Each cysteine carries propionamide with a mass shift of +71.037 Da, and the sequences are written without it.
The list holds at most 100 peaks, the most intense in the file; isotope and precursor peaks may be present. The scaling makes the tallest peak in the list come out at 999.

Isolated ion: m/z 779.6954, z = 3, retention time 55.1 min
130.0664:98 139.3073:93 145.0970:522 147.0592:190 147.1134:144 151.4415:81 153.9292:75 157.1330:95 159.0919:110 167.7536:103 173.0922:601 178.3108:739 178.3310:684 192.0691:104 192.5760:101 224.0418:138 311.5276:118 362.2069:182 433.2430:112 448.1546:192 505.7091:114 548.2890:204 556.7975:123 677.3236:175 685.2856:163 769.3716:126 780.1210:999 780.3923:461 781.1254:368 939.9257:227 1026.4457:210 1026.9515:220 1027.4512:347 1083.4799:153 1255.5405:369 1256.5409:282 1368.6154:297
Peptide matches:
#1 TAICGTDVHIYNWDEWSQK (90%)
Modified residues: only the fixed ones; Chemical formula: C104H149N27O33S; Mass error: +4.8 ppm; Explained intensity: 39%; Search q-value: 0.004; Order not fixed by the main ion series: T1-A2, C4-H9, Y11-D14, S17-Q18
Fragment ions:
- 145.10: a2
- 147.11: y1
- 159.09: immonium W
- 173.09: b2
- 362.21: y3
- 548.29: y4
- 677.32: y5
- 1026.45: y16 2+
- 1026.95: y16 2+ isotope
- 1027.45: y16 2+ 2nd isotope
- 1255.54: y9
- 1256.54: y9 isotope
- 1368.62: y10

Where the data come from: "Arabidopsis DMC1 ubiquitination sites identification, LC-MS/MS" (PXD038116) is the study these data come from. Conditions of this sample: organism: Arabidopsis thaliana; material: recombinant DMC1 protein purified from Escherichia coli; treatment: in vitro ubiquitination assay. The peptides come from proteins digested with trypsin. Instrument | Orbitrap Fusion Lumos.